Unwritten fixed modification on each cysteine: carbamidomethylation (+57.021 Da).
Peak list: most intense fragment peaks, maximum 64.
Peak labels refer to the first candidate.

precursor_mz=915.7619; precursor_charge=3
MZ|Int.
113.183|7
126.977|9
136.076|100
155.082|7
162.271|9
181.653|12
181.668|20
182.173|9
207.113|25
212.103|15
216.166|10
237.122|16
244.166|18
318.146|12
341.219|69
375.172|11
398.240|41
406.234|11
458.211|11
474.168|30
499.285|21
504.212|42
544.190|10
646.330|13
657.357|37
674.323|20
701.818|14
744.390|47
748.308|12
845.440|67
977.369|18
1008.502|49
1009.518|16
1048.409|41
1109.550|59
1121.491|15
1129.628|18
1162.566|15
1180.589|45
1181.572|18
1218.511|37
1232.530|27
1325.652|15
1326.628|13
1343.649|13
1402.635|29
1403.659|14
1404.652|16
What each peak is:
244.17 → y2+ +PK
341.22 → y3+ +P
398.24 → y4+ +G
499.29 → y5+ +T
657.36 → y7+ +GT
744.39 → y8+ +S
845.44 → y9+ +T
1008.50 → y10+ +Y
1109.55 → y11+ +T
1180.59 → y12+ +A
1343.65 → y13+ +Y
1218.51 → b13+
1402.64 → b15+ +LA
1162.57 → y12-H2O+
1325.65 → y13-H2O+
1326.63 → y13-NH3+
155.08 → internal PG
212.10 → internal PGG
474.17 → internal PM[Oxidation]GGD
504.21 → internal PGGYE
136.08 → immonium Y
Sequence: VAPGGYEPM[Oxidation]GGDALAYATYTSGTTGPPK 0.90
Chemical formula: C121H181N29O42S; Backbone bonds with an ion: 12 of 27; Taxon: Mycobacterium tuberculosis; Precursor neutral mass: 2744.264 Da

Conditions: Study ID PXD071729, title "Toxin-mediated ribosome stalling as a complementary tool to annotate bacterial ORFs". Species of origin: Mycobacterium tuberculosis H37Rv. Enzyme used for proteolysis: trypsin. Which instrument? Orbitrap Eclipse.